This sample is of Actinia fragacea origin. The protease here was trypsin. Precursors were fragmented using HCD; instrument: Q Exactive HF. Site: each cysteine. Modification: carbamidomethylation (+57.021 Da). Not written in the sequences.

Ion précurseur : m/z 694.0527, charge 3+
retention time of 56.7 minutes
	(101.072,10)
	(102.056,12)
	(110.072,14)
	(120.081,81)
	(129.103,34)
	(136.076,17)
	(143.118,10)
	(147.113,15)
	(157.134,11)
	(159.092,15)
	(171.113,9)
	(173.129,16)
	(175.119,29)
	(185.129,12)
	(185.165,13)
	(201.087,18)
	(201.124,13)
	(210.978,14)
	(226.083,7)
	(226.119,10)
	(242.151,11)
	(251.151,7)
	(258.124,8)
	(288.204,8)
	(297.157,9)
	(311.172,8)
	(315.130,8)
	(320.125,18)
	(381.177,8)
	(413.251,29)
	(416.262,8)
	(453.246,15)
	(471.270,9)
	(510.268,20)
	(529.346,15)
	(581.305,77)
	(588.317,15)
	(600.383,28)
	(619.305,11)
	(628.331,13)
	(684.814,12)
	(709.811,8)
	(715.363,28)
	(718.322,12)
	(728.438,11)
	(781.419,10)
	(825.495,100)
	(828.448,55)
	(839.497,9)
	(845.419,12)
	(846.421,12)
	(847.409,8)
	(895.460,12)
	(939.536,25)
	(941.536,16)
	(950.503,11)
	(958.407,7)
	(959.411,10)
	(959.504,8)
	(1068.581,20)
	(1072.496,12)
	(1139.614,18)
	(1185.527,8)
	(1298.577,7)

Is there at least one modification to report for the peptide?
No modification to report.

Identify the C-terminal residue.
Arginine [R].

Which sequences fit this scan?
SLKEAADIIAENPQALQLR (high, 99%)

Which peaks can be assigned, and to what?
175.12 [y1], 288.20 [y2], 416.26 [y3], 529.35 [y4], 600.38 [y5], 728.44 [y6], 825.50 [y7], 413.25 [y7^2], 939.54 [y8], 1068.58 [y9], 1139.61 [y10], 201.12 [b2], 715.36 [b7], 828.45 [b8], 941.54 [b9], 471.27 [b9^2], 628.33 [b12^2], 173.13 [a2], 297.16 [internal PQA], 315.13 [internal AEN], 101.07 [imm(Q)], 102.06 [imm(E)]

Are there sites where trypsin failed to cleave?
Yes, 1; the enzyme did not cut after K3.

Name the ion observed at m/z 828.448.
m/z 828.448 is identified as b8, representing the first 8 residues (SLKEAADI), charge 1+.

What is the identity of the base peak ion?
m/z: 825.495 | Ion: y7 | Description: the last 7 residues (PQALQLR), charge 1+

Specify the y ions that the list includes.
y1, y2, y3, y4, y5, y6, y7, y8, y9 and y10.